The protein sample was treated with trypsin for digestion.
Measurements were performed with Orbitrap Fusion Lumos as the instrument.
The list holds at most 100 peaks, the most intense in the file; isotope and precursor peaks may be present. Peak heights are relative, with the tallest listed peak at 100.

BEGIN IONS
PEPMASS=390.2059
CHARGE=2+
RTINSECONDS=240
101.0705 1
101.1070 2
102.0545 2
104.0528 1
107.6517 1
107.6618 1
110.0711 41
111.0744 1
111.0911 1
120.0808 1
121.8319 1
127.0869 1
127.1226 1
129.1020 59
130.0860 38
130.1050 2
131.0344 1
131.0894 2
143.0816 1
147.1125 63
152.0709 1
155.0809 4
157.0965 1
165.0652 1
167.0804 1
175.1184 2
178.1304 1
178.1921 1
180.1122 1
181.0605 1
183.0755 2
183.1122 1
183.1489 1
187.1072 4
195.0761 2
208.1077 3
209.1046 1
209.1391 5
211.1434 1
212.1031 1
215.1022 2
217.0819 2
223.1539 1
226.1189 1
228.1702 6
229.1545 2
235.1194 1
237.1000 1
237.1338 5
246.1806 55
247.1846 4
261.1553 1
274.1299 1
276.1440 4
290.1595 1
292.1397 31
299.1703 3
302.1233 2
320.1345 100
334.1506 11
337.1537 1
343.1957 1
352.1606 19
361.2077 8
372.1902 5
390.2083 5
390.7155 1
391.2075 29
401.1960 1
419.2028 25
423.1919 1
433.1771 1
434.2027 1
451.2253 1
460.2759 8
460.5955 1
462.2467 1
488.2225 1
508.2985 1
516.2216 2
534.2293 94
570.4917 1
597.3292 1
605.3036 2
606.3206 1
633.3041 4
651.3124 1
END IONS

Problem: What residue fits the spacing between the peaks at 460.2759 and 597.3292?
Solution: Between the peaks lies a gap of 137.0533, matching histidine (H), for which the residue mass is 137.0589.

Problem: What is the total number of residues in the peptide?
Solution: Residues: 7.

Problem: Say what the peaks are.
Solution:
- y1 +K, 147.1125
- y2 +V, 246.1806
- y3 +D, 361.2077
- y4 +V, 460.2759
- y5 +H, 597.3292
- y5^2, 299.1703
- b2 +[-17.0265]-QA, 183.0755
- b3 +H, 320.1345
- b4 +V, 419.2028
- b5 +D, 534.2293
- b6 +V, 633.3041
- y1-H2O, 129.1020
- y1-NH3, 130.0860
- y2-H2O, 228.1702
- y2-NH3, 229.1545
- y3-H2O, 343.1957
- b2-H2O, 165.0652
- b3-H2O, 302.1233
- b4-H2O, 401.1960
- b5-H2O, 516.2216
- a2, 155.0809
- a3, 292.1397
- a4, 391.2075
- a6, 605.3036
- internal VD-CO, 187.1072
- internal AH, 209.1046
- internal HV-CO, 209.1391
- internal VD, 215.1022
- internal HV, 237.1338
- internal HVD, 352.1606
- internal HVDV, 451.2253
- imm Q, 101.0705
- imm K, 101.1070
- imm H, 110.0711
- imm H iso1, 111.0744
- y1-H2O iso1, 130.1050
- y1-NH3 iso1, 131.0894
- y2 iso1, 247.1846

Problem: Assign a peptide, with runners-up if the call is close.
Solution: [-17.0265]-QAHVDVK, 99%

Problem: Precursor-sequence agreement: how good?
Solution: The computed m/z is 390.2060; the error is therefore -0.1 ppm.

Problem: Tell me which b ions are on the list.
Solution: b2, b3, b4, b5 and b6.

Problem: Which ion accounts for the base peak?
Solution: Ion: b3. m/z: 320.1345. Corresponds to the first 3 residues (QAH), charge 1+.